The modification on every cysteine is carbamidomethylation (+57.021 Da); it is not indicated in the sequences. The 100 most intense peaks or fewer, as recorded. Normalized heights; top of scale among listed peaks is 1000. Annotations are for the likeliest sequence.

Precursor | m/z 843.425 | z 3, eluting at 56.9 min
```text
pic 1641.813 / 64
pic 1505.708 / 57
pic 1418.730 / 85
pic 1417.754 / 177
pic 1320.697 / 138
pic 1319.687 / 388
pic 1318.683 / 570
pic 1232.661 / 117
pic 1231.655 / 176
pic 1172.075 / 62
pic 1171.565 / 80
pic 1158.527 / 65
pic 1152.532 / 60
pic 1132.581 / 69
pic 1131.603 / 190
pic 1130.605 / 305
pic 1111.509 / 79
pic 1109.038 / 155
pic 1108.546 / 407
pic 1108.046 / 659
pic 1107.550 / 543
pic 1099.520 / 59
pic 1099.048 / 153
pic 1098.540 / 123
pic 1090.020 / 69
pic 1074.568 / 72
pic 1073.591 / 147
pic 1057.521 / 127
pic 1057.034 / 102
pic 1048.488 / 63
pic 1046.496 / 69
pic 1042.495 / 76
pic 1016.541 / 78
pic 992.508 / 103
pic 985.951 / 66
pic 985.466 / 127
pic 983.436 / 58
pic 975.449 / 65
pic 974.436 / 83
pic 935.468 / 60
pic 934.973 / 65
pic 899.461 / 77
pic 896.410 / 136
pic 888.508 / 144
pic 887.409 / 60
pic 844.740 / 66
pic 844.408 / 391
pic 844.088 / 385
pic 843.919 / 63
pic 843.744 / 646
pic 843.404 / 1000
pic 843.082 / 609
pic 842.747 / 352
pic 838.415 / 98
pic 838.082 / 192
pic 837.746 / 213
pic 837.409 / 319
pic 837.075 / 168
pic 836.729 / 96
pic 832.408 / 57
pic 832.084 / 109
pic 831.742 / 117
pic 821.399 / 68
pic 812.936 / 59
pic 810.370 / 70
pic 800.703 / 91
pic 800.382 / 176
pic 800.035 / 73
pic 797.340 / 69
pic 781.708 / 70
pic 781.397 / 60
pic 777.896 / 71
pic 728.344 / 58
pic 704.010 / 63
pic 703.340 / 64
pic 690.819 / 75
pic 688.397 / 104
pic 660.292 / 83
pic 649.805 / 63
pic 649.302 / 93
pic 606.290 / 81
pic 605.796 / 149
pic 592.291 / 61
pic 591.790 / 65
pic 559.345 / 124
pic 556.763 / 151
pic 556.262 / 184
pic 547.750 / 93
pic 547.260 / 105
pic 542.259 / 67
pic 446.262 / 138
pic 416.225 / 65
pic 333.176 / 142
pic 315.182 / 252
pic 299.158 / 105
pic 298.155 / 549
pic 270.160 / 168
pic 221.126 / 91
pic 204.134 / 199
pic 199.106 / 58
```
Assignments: 204.13: y2, 333.18: y3, 446.26: y4, 559.35: y5, 688.40: y6, 888.51: y8, 1073.59: y11, 1130.61: y12, 1231.66: y13, 1318.68: y14, 1417.75: y15, 777.90: y16 2+, 1641.81: y17, 934.97: y19 2+, 992.51: y20 2+, 1057.03: y21 2+, 1107.55: y22 2+, 781.40: y23 3+, 315.18: b2, 416.23: b3, 660.29: b5, 887.41: b7, 1111.51: b9, 556.26: b9 2+, 605.80: b10 2+, 649.30: b11 2+, 728.34: b13 2+, 985.47: b19 2+, 1098.54: b21 2+, 298.16: b2-NH3, 547.26: b9-H2O 2+, 547.75: b9-NH3 2+, 690.82: b12-H2O 2+, 1090.02: b21-NH3 2+, 837.41: precursor-H2O 3+, 299.16: b2-NH3 isotope, 556.76: b9 2+ isotope, 649.81: b11 2+ isotope, 837.75: precursor-H2O 3+ isotope, 838.08: precursor-H2O 3+ 2nd isotope, 838.42: precursor-H2O 3+ 3rd isotope, 935.47: y19 2+ isotope, 1099.05: b21 2+ isotope, 1108.05: y22 2+ isotope, 1108.55: y22 2+ 2nd isotope, 1131.60: y12 isotope, 1232.66: y13 isotope, 1319.69: y14 isotope, 1320.70: y14 2nd isotope
Sequence: WKTEDQVSHVSTGGGASLELLEGK
Confidence: 99%
PTMs: none; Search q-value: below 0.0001; Protein: Phosphoglycerate kinase (A0A7M7LML8); Protein positions: 434-457; Organism: Nasonia vitripennis; Measured neutral mass: 2527.253 Da; Order taken from the database: Q6-V7, G14-A16, S17-L18, G23-K24

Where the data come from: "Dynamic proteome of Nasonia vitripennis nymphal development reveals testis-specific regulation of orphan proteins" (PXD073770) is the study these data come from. Species sampled: Nasonia vitripennis. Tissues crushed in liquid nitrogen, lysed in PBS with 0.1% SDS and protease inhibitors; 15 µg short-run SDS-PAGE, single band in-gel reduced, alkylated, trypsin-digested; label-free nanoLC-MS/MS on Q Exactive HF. Proteolysis was carried out with trypsin. The mass spectrometer used for acquisition was Q Exactive HF.